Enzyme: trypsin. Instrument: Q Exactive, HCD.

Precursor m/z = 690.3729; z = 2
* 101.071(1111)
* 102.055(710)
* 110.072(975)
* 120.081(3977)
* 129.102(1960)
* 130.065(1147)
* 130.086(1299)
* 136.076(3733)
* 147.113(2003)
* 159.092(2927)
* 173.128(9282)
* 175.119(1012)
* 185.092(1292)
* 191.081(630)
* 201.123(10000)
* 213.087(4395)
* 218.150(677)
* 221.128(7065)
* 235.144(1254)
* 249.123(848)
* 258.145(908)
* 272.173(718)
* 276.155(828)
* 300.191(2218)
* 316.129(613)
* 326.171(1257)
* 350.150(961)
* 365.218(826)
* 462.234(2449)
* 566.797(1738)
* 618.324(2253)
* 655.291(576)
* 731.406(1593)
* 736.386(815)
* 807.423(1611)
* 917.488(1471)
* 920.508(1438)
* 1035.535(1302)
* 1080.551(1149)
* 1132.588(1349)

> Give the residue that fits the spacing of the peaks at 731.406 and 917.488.
Peak-to-peak difference 186.082; matches tryptophan (W), residue mass 186.079.

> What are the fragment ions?
147.113 y1
276.155 y2
462.234 y3
618.324 y5
731.406 y6
917.488 y7
1080.551 y8
201.123 b2
300.191 b3
129.102 y1-H2O
130.086 y1-NH3
258.145 y2-H2O
173.128 a2
316.129 int(WE)
350.150 int(YW)
102.055 immonium E
136.076 immonium Y
159.092 immonium W

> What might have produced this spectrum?
SLVYWIGVWEK
Conf.: 0.99

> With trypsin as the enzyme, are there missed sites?
No, none.

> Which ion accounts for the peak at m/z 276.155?
The annotation at m/z 276.155 is y2, which stands for the last 2 residues (EK), charge 1+.